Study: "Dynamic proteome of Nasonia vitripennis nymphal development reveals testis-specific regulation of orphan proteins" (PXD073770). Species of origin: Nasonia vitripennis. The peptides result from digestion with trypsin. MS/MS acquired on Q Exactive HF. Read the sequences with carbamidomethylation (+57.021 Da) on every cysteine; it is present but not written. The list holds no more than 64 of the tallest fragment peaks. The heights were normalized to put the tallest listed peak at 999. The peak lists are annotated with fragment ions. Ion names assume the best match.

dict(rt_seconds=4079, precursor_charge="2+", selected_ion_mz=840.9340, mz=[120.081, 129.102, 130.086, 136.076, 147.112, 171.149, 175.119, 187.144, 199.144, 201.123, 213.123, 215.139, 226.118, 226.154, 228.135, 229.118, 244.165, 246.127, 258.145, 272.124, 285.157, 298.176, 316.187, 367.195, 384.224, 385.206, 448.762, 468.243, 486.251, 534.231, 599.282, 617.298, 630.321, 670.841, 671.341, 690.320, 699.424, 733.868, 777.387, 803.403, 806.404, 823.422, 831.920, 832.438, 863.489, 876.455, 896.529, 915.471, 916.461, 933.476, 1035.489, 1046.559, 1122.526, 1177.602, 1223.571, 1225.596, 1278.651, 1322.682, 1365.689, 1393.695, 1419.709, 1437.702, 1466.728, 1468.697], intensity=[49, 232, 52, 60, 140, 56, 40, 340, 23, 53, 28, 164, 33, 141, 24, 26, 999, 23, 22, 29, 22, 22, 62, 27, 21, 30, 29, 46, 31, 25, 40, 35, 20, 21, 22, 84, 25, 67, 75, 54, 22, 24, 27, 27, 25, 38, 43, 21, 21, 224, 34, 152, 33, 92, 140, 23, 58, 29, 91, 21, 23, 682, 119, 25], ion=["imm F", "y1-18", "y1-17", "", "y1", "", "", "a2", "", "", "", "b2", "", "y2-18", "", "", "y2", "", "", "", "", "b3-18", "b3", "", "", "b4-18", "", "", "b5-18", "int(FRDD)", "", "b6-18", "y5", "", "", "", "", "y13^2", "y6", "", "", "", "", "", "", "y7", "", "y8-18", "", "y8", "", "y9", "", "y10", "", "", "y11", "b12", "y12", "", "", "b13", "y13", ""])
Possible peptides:
  TITSTMLGVFRDDPK [0.99]
Modified residues: none | Calculated mass: 1679.8553 Da | Precursor mass error: -1.1 ppm | Share of listed intensity explained: 76% | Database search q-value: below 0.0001 | Precursor neutral mass: 1679.853 Da | Residues the ladder does not order: T1-I2, R11-D12